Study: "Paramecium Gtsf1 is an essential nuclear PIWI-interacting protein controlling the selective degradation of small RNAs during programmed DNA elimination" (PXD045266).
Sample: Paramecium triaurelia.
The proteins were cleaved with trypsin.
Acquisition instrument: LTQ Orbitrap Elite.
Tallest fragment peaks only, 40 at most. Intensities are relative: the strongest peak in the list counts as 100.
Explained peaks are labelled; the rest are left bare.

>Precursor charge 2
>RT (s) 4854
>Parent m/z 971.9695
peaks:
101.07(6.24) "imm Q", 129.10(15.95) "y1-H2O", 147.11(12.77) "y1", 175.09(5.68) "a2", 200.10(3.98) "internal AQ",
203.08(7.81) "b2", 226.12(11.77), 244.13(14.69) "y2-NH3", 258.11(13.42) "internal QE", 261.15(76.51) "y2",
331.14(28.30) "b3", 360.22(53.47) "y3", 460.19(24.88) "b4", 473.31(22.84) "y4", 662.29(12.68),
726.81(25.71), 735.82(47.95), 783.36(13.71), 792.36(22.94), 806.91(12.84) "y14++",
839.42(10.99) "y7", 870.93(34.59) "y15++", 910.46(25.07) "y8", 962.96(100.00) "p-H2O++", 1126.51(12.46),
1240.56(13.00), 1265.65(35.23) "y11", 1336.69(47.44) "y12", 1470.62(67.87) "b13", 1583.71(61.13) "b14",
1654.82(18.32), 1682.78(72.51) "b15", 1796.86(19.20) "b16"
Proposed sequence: MAQEFANQLANTEIVNK with a sodium ion in place of a proton (+21.982 Da); the site is not settled
Match confidence: strong, 90%
Source protein: Uncharacterized protein (PSON_ATCC_30995.1.T0880154, A0A8S1PVU4)